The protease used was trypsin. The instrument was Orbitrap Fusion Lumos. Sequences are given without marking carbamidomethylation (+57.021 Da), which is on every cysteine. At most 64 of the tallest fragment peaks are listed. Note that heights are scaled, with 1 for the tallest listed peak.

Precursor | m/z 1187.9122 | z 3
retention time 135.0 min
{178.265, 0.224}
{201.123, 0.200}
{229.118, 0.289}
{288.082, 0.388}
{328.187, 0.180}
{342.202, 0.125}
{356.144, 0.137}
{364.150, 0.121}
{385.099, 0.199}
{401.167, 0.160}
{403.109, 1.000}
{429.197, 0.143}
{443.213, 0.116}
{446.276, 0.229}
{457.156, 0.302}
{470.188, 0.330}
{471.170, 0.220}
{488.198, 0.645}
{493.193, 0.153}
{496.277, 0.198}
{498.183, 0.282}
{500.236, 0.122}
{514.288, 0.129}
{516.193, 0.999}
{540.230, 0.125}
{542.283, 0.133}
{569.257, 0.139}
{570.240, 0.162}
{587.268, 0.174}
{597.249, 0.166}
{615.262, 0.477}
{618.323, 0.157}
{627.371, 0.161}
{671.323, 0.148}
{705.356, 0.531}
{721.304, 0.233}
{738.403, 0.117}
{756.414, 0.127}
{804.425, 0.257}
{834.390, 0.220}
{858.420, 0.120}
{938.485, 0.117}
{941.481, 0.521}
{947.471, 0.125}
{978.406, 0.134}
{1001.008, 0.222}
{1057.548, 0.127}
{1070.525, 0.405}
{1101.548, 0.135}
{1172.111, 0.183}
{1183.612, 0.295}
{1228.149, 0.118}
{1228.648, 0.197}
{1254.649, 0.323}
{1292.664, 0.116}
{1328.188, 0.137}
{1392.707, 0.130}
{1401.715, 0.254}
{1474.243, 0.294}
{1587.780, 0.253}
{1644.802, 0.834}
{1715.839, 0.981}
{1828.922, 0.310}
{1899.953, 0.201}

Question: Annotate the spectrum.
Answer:
* 446.276 = y3 +WLK
* 618.323 = y5 +GD
* 705.356 = y6 +S
* 804.425 = y7 +V
* 941.481 = y8 +H
* 1070.525 = y9 +E
* 1183.612 = y10 +L
* 1254.649 = y11 +A
* 1401.715 = y12 +F
* 1587.780 = y14 +GE
* 1644.802 = y15 +G
* 1715.839 = y16 +A
* 858.420 = y16 2+
* 1828.922 = y17 +I
* 1899.953 = y18 +A
* 1001.008 = y19 2+ +T
* 1057.548 = y20 2+ +L
* 1228.149 = y23 2+ +IDL
* 1292.664 = y24 2+ +E
* 1328.188 = y25 2+ +A
* 1392.707 = y26 2+ +E
* 1474.243 = y27 2+ +Y
* 288.082 = b3 +DGD
* 403.109 = b4 +D
* 516.193 = b5 +L
* 615.262 = b6 +V
* 978.406 = b9 +YEA
* 385.099 = b4-H2O
* 498.183 = b5-H2O
* 597.249 = b6-H2O
* 488.198 = a5
* 587.268 = a6
* 201.123 = internal DL-CO
* 229.118 = internal DL
* 328.187 = internal DLV
* 342.202 = internal IDL
* 364.150 = internal YEA
* 401.167 = internal GDDL
* 429.197 = internal AEID
* 443.213 = internal DDLV
* 493.193 = internal YEAE
* 1228.648 = y23 2+ isotope

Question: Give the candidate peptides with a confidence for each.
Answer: DGDDLVYEAEIDLLTAIAGGEFALEHVSGDWLK
Confidence: 99%
Could also be: -

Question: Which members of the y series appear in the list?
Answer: y3, y5, y6, y7, y8, y9, y10, y11, y12, y14, y15, y16, y17, y18, y19, y20, y23, y24, y25, y26 and y27.